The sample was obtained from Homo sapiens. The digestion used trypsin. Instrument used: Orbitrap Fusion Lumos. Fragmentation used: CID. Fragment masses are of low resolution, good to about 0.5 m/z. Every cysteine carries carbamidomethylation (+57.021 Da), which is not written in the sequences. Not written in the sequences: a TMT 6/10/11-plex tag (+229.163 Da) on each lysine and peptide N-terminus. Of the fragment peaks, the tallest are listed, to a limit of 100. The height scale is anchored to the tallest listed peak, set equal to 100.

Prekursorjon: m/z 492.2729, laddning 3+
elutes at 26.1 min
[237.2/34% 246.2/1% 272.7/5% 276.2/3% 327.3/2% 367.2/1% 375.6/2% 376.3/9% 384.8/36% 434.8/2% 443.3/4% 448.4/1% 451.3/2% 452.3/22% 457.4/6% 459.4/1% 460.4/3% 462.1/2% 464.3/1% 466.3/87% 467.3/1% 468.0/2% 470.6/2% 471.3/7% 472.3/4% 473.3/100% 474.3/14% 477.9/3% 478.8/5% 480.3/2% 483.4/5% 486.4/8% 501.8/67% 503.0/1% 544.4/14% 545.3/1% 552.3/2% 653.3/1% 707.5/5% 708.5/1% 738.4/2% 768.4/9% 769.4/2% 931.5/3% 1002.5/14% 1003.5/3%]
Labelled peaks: 376.3 -> y_1 | 473.3 -> y_2 | 237.2 -> y_2++ | 544.4 -> y_3 | 272.7 -> y_3++ | 707.5 -> y_4 | 552.3 -> b_3 | 653.3 -> b_4 | 768.4 -> b_5 | 384.8 -> b_5++ | 931.5 -> b_6 | 466.3 -> b_6++ | 1002.5 -> b_7 | 501.8 -> b_7++ | 457.4 -> b_6-H2O++ | 486.4 -> precursor-H2O+++ | 474.3 -> y_2 isotope | 545.3 -> y_3 isotope | 708.5 -> y_4 isotope | 769.4 -> b_5 isotope | 1003.5 -> b_7 isotope
Peptide matches: {"HANTDYAPK": 0.99}
Precursor mass error: -0.9 ppm | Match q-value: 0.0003 | Source protein: S phase cyclin A-associated protein in the endoplasmic reticulum (SCAPER, Q9BY12) | Location: 776-784 | Taxon: Homo sapiens